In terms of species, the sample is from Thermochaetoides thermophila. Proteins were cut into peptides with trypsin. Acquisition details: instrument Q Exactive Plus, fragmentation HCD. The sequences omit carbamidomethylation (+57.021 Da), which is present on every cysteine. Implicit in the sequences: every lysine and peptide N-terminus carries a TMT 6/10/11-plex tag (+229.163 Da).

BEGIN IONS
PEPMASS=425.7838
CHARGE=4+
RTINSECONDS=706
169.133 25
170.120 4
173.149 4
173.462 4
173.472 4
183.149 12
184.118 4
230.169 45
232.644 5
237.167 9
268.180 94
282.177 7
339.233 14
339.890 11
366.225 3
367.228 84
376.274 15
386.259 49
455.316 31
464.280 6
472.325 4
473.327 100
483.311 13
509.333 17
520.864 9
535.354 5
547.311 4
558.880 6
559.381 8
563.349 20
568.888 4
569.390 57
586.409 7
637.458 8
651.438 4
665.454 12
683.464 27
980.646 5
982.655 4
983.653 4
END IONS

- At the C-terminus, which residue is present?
  Lysine (K).

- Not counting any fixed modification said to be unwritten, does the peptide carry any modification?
  No.

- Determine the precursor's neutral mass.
  Using (m/z − 1.00728) × 4, the mass is 1699.106 Da.

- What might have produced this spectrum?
  1. HPVPKPLPK	0.99

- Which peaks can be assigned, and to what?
  376.274 y1; 473.327 y2; 237.167 y2^2+; 586.409 y3; 683.464 y4; 520.864 y5^2+; 569.390 y6^2+; 367.228 b1; 184.118 b1^2+; 464.280 b2; 232.644 b2^2+; 563.349 b3; 282.177 b3^2+; 509.333 b5^2+; 339.890 b5^3+; 455.316 y2-H2O; 665.454 y4-H2O; 339.233 a1; 535.354 a3; 651.438 int(PVPK); 230.169 tag ion

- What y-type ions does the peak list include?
  y1, y2, y3, y4, y5 and y6.

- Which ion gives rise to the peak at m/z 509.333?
  The identity of the m/z 509.333 peak is b5^2+: the first 5 residues (HPVPK), charge 2+.